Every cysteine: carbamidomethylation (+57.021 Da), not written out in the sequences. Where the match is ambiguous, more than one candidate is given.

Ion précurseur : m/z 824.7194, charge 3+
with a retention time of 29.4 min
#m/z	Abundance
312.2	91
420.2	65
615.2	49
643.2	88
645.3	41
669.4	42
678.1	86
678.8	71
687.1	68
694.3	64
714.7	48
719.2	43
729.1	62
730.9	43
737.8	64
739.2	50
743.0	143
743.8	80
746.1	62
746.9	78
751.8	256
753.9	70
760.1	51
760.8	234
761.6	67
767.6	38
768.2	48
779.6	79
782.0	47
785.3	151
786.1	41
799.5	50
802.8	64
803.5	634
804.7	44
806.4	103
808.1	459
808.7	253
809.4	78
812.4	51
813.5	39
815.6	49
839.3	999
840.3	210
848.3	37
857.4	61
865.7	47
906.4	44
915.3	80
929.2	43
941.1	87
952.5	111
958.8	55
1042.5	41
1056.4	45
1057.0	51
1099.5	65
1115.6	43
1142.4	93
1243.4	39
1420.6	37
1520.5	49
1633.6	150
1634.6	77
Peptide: GGVM[Oxidation]ACSHVGGLSGSFIPVSEDHR
P(correct): 99%
Mods: oxidation on M4
Chemical formula: C103H162N32O35S2
Monoisotopic mass: 2471.1322 Da
Error: +1.7 ppm
Share of listed intensity explained: 53%
Bonds covered: 12 of 23
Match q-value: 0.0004
From protein: UPF0210 protein C8U37_111108 (C8U37_111108, A0A2T5IJL5)
Position in protein: 317-340
Precursor neutral mass: 2471.136 Da
Peaks accounted for:
ion	m/z
y2	312.2
y7^2+	420.2
b13^2+	615.2
y5	643.2
b15-H2O^2+	678.1
b16-H2O^2+	751.8
b16^2+	760.8
y15^2+	779.6
b17-H2O^2+	808.1
y7	839.3
y7 13C	840.3
b18^2+	865.7
b19-H2O^2+	906.4
b9	915.3
y18^2+	941.1
y8	952.5
b20^2+	958.8
y20^2+	1056.4
y9	1099.5
b12	1142.4
y11	1243.4
b16	1520.5
b17	1633.6
b17 13C	1634.6

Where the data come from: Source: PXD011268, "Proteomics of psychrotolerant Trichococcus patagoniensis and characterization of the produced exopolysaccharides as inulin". The sample comes from Trichococcus patagoniensis. The sample: strain: DSM 18806T; material: cells; treatment: growth at 30 °C; extract: French press lysate, in-gel tryptic digest; fraction: gel slice c. Protease for the digest: trypsin. The peptide ions were fragmented by CID; the mass spectrometer was LTQ Orbitrap. Fragment masses are of low resolution, good to about 0.5 m/z.